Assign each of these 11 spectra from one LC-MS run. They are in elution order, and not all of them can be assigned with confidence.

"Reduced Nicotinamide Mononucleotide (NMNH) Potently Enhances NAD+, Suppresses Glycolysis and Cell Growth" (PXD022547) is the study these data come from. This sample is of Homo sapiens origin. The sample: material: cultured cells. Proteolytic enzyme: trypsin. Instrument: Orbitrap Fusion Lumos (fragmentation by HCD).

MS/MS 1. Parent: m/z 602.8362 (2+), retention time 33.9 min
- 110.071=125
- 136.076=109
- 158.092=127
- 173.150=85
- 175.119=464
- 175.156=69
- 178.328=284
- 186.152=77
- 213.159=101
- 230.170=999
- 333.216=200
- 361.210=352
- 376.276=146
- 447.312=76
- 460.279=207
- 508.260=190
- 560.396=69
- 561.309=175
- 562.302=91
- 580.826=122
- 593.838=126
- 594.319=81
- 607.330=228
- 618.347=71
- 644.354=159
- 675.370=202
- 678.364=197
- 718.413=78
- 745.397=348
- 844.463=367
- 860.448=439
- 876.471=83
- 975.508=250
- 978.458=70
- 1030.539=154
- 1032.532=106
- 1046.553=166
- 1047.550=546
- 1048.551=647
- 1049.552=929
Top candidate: [+229.1629]-MVTGGANLGR
How sure: 0.99
Mods: a TMT 6/10/11-plex tag on the N-terminus
Elemental formula: C47[13C]4H90N15[15N]O15S
Mass error: -1.5 ppm
Cleavages seen: 6 of 9
Protein's organism: Homo sapiens
Assignments:
y1-NH3: 158.092
y1: 175.119
whole tag: 230.170
a1: 333.216
b1: 361.210
b2: 460.279
precursor-NH3(2+): 594.319
b4: 618.347
b5: 675.370
y8: 745.397
y9: 844.463
b7: 860.448

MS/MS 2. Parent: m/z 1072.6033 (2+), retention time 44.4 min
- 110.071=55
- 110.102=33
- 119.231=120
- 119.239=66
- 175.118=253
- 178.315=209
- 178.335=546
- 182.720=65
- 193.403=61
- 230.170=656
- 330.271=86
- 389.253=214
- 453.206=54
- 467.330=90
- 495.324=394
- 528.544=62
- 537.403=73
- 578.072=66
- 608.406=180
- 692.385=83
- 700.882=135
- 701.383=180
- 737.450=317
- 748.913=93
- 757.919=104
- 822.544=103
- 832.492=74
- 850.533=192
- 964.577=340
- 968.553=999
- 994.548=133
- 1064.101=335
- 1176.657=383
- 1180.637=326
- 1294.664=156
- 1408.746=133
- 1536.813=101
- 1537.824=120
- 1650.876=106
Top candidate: K[+229.1629]HLEINPDHSIIETLR
How sure: 0.70
Could also be: [+229.1629]-KHLEINPDHSIIETLR - 0.30
The doubt is over which residue is modified.
Protein's organism: Homo sapiens
Assignments (best match):
imm. H: 110.071
y1: 175.118
whole tag: 230.170
a1: 330.271
y3: 389.253
DHSI internal: 453.206
a2: 467.330
b2: 495.324
b3: 608.406
b10(2+): 700.882
b10(2+) 13C: 701.383
b4: 737.450
b11-NH3(2+): 748.913
a5: 822.544
b5: 850.533
b6: 964.577
y8: 968.553
precursor-NH3(2+): 1064.101
b8: 1176.657
y10: 1180.637
y11: 1294.664
y13: 1536.813
y13 13C: 1537.824

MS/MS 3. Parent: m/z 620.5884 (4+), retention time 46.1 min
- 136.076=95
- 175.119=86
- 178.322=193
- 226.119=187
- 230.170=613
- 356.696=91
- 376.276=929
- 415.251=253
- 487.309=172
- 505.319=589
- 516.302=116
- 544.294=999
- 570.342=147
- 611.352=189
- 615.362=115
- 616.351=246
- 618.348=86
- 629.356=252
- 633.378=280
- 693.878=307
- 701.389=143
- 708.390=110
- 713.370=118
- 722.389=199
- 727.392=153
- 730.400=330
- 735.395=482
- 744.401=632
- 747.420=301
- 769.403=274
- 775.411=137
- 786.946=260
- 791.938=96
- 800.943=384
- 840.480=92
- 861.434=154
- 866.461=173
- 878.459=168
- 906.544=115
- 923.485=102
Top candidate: [+229.1629]-GQEPQMK[+229.1629]ETIMNQEK[+229.1629] via the M+1 peak
How sure: 0.99
Mods: a TMT 6/10/11-plex tag on the N-terminus, a TMT 6/10/11-plex tag on K7 and a TMT 6/10/11-plex tag on K15
Elemental formula: C97[13C]12H183N24[15N]3O33S2
Cleavages seen: 11 of 14
Protein's organism: Homo sapiens
Assignments:
PQ internal: 226.119
whole tag: 230.170
y1: 376.276
b2: 415.251
y2-H2O: 487.309
y2: 505.319
a3: 516.302
b3: 544.294
y3-H2O: 615.362
y3-NH3: 616.351
MK[+229.1629]E internal: 618.348
b7(2+): 629.356
y3: 633.378
b8(2+): 693.878
y4-NH3: 730.400
b9-H2O(2+): 735.395
b9(2+): 744.401
y4: 747.420
b5: 769.403
b10-H2O(2+): 791.938
b10(2+): 800.943
y5-NH3: 861.434
b11(2+): 866.461
y5: 878.459
b12(2+): 923.485

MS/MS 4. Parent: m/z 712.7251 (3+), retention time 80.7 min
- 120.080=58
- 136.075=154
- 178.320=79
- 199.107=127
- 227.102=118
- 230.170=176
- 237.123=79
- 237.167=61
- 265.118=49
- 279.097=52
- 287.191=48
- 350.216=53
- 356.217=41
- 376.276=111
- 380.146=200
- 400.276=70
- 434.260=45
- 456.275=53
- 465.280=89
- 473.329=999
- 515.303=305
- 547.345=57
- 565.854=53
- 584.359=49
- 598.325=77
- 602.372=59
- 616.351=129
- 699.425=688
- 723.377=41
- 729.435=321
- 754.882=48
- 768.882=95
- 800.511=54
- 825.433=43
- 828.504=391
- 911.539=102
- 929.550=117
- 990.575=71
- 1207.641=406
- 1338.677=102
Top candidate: [+229.1629]-GIN[+0.9840]TLVTYDMVPEPK[+229.1629]
How sure: 0.99
Mods: a TMT 6/10/11-plex tag on the N-terminus, deamidation on N3 and a TMT 6/10/11-plex tag on K15
Elemental formula: C91[13C]8H160N18[15N]2O29S
Mass error: -2.6 ppm
Cleavages seen: 13 of 14
Protein's organism: Homo sapiens
Assignments:
imm. Y: 136.075
PE-CO internal: 199.107
PE internal: 227.102
whole tag: 230.170
TY-CO internal: 237.123
y2(2+): 237.167
TY internal: 265.118
YD internal: 279.097
b1: 287.191
y4(2+): 350.216
y1: 376.276
TYD internal: 380.146
b2: 400.276
y2: 473.329
b3: 515.303
y3-H2O: 584.359
y3: 602.372
b4: 616.351
y4: 699.425
b5: 729.435
a6: 800.511
b6: 828.504
b7-H2O: 911.539
b7: 929.550
b9: 1207.641
b10: 1338.677

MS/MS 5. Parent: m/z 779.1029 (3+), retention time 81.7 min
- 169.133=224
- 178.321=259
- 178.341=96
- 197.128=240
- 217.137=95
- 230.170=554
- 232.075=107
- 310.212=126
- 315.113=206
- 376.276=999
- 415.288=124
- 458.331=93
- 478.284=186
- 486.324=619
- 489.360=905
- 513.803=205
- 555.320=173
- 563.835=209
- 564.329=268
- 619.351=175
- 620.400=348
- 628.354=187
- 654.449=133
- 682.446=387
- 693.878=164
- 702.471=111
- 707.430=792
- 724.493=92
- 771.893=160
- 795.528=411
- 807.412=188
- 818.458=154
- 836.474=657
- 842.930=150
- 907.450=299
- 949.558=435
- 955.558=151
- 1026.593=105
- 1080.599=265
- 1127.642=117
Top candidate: AGK[+229.1629]PVIC[+57.0215]ATQMLESMIK[+229.1629]
How sure: 0.99
Mods: a TMT 6/10/11-plex tag on K3, carbamidomethylation on C7 and a TMT 6/10/11-plex tag on K17
Elemental formula: C96[13C]8H181N23[15N]2O28S3
Mass error: -0.4 ppm
Cleavages seen: 13 of 16
Protein's organism: Homo sapiens
Assignments:
PV-CO internal: 169.133
PV internal: 197.128
whole tag: 230.170
C[+57.0215]A internal: 232.075
PVI internal: 310.212
y1: 376.276
GK[+229.1629] internal: 415.288
a3: 458.331
b7(2+): 478.284
b3: 486.324
y2: 489.360
b8(2+): 513.803
b9-H2O(2+): 555.320
b9(2+): 564.329
b10-H2O(2+): 619.351
y3: 620.400
b10(2+): 628.354
a5: 654.449
b5: 682.446
b11(2+): 693.878
y4: 707.430
b6: 795.528
y5-H2O: 818.458
y5: 836.474
y6: 949.558
b7: 955.558
b8: 1026.593
y7: 1080.599
b9: 1127.642

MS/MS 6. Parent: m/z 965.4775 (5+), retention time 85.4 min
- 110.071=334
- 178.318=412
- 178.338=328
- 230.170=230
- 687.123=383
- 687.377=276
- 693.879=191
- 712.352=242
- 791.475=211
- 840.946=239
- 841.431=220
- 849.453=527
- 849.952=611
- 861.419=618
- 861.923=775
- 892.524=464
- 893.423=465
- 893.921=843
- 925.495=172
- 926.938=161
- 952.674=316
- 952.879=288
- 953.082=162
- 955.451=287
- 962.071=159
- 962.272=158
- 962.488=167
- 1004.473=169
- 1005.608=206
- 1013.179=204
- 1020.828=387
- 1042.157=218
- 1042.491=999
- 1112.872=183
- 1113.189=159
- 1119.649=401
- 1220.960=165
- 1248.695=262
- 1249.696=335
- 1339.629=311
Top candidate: [+229.1629]-GYFDEEM[+15.9949]NRVLADPSDDTK[+229.1629]GFFDPNTHENLTYVQLLR via the M+2 peak
How sure: 0.60
Could also be: anything else - 0.40
Assignments:
imm. H: 110.071
whole tag: 230.170
b4: 712.352
y6: 791.475
y14-NH3(2+): 840.946
y14(2+): 849.453
y14(2+) 13C: 849.952
y7: 892.524
b13(2+): 893.423
b13(2+) 13C: 893.921
y8: 1005.608
b23(3+): 1042.157
b23(3+) 13C: 1042.491
y9: 1119.649
y10: 1248.695
y10 13C: 1249.696

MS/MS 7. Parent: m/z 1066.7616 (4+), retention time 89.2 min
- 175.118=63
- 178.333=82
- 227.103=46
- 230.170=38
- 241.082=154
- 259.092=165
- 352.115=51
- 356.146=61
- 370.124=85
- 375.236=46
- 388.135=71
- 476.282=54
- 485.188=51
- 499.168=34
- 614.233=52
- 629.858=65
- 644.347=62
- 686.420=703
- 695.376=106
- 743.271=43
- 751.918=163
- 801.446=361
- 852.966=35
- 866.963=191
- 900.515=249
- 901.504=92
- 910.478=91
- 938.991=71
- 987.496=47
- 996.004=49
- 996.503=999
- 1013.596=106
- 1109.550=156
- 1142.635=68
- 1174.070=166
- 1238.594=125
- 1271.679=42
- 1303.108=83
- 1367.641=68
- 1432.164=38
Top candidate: [+229.1629]-GLEDEQK[+229.1629]MLTESGDPEEEEEEEEELVDPLTTVR via the M+1 peak
How sure: 0.99
Mods: a TMT 6/10/11-plex tag on the N-terminus and a TMT 6/10/11-plex tag on K7
Elemental formula: C173[13C]8H290N40[15N]2O73S
Cleavages seen: 23 of 32
Assignments:
y1: 175.118
PE internal: 227.103
whole tag: 230.170
EE-H2O internal: 241.082
EE internal: 259.092
PEE internal: 356.146
EEE-H2O internal: 370.124
y3: 375.236
EEE internal: 388.135
y4: 476.282
PEEE internal: 485.188
PEEEE internal: 614.233
b7(2+): 629.858
b4: 644.347
y6: 686.420
b8(2+): 695.376
PEEEEE internal: 743.271
b9(2+): 751.918
y7: 801.446
b11(2+): 866.963
y8: 900.515
b12(2+): 910.478
b13(2+): 938.991
b14-H2O(2+): 987.496
b14(2+): 996.503
y9: 1013.596
b16(2+): 1109.550
y10: 1142.635
b17(2+): 1174.070
b18(2+): 1238.594
y11: 1271.679
b19(2+): 1303.108
b20(2+): 1367.641
b21(2+): 1432.164

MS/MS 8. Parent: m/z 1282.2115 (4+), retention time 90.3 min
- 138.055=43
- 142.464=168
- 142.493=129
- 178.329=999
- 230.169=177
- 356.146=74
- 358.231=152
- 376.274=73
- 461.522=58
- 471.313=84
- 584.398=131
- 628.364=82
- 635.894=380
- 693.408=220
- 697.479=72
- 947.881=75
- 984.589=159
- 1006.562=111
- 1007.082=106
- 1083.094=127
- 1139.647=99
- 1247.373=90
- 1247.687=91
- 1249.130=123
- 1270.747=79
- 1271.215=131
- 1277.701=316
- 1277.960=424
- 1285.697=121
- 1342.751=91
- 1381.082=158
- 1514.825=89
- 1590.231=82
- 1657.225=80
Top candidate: [+229.1629]-QLLLTADDRVNPC[+57.0215]IGGVILFHETLYQK[+229.1629]ADDGRPFPQVIK[+229.1629] via the M+1 peak
How sure: 0.90
Mods: a TMT 6/10/11-plex tag on the N-terminus, carbamidomethylation on C13, a TMT 6/10/11-plex tag on K27 and a TMT 6/10/11-plex tag on K39
Elemental formula: C224[13C]12H378N57[15N]3O64S
Cleavages seen: 12 of 38
Protein's organism: Homo sapiens
Assignments:
whole tag: 230.169
b1: 358.231
y1: 376.274
b2: 471.313
b3: 584.398
b9(2+): 628.364
y9(2+): 635.894
y10(2+): 693.408
b4: 697.479
b7: 984.589
b18(2+): 1083.094
b19(2+): 1139.647
precursor-NH3(4+): 1277.701
precursor-NH3(4+) 13C: 1277.960
b30(3+): 1285.697
y31(3+): 1342.751
y32(3+): 1381.082

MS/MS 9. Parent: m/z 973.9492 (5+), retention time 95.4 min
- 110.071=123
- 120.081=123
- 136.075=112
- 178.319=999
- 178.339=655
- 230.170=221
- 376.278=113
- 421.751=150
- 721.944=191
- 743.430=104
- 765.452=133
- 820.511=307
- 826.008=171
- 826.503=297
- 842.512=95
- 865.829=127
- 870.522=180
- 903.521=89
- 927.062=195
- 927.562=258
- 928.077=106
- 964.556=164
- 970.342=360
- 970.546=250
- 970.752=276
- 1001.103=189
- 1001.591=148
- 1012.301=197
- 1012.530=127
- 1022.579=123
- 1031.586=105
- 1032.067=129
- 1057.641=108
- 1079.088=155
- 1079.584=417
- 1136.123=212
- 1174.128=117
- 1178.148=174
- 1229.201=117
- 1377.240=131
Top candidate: [+229.1629]-GGGALSAVAATK[+229.1629]SPIIFIGTGEHIDDFEPFK[+229.1629]TQPFISK[+229.1629] via the M+2 peak
How sure: 0.90
Mods: a TMT 6/10/11-plex tag on the N-terminus, a TMT 6/10/11-plex tag on K12, a TMT 6/10/11-plex tag on K31 and a TMT 6/10/11-plex tag on K38
Elemental formula: C214[13C]16H360N48[15N]4O62
Cleavages seen: 10 of 37
Protein's organism: Homo sapiens
Assignments:
imm. H: 110.071
imm. F: 120.081
whole tag: 230.170
y1: 376.278
b12(2+): 721.944
b7: 743.430
b13(2+): 765.452
y5: 820.511
y10(2+): 826.008
y10(2+) 13C: 826.503
b15(2+): 870.522
b16(2+): 927.062
b16(2+) 13C: 927.562
y14(2+): 1079.088
y14(2+) 13C: 1079.584
b22(2+): 1229.201

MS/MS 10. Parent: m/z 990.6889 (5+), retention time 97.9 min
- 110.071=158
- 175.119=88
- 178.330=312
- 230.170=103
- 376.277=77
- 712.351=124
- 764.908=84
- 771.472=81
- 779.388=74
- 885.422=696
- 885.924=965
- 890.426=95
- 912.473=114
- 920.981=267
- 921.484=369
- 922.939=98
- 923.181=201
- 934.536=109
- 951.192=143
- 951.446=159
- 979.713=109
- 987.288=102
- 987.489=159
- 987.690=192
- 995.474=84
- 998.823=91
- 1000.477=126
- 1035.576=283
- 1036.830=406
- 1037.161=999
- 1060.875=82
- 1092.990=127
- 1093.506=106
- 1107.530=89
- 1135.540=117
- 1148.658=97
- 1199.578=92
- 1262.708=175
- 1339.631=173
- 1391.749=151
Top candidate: [+229.1629]-GYFDEEMNRVLADPSDDTK[+229.1629]GFFDPNTHENLTYLQLLER via the M+1 peak
How sure: 0.90
Mods: a TMT 6/10/11-plex tag on the N-terminus and a TMT 6/10/11-plex tag on K19
Elemental formula: C214[13C]8H333N53[15N]2O71S
Cleavages seen: 11 of 37
Protein's organism: Homo sapiens
Assignments:
imm. H: 110.071
y1: 175.119
whole tag: 230.170
b4: 712.351
y12(2+): 764.908
y6: 771.472
b13(2+): 885.422
b13(2+) 13C: 885.924
y15-NH3(2+): 912.473
y15(2+): 920.981
y15(2+) 13C: 921.484
y7: 934.536
y8: 1035.576
b23(3+): 1036.830
b23(3+) 13C: 1037.161
y9: 1148.658
y10: 1262.708
y11: 1391.749

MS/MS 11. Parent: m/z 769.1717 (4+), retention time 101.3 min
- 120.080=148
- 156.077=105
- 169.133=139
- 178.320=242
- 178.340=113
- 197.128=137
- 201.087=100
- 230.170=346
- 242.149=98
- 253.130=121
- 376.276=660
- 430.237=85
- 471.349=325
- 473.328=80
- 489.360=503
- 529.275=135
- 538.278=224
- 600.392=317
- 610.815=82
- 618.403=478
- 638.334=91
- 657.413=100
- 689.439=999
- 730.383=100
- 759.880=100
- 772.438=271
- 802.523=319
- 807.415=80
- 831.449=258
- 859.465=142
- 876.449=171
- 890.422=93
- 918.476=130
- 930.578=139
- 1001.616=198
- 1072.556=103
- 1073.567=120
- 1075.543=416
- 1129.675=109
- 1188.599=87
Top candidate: K[+229.1629]LEGDSTDLSDQIAELQAQIAELK[+229.1629]
How sure: 0.98
Mods: a TMT 6/10/11-plex tag on K1 and a TMT 6/10/11-plex tag on K24
Elemental formula: C127[13C]8H227N31[15N]2O47
Mass error: -0.6 ppm
Cleavages seen: 16 of 23
Protein's organism: Homo sapiens
Assignments:
AE internal: 201.087
whole tag: 230.170
QI internal: 242.149
y1: 376.276
b6(2+): 430.237
b2: 471.349
y2: 489.360
b8-H2O(2+): 529.275
b8(2+): 538.278
b3: 600.392
y3: 618.403
b10(2+): 638.334
b4: 657.413
y4: 689.439
b12(2+): 759.880
b5: 772.438
y5: 802.523
b13-H2O(2+): 807.415
b6: 859.465
y6: 930.578
y7: 1001.616
b18(2+): 1072.556
b8: 1075.543
y8: 1129.675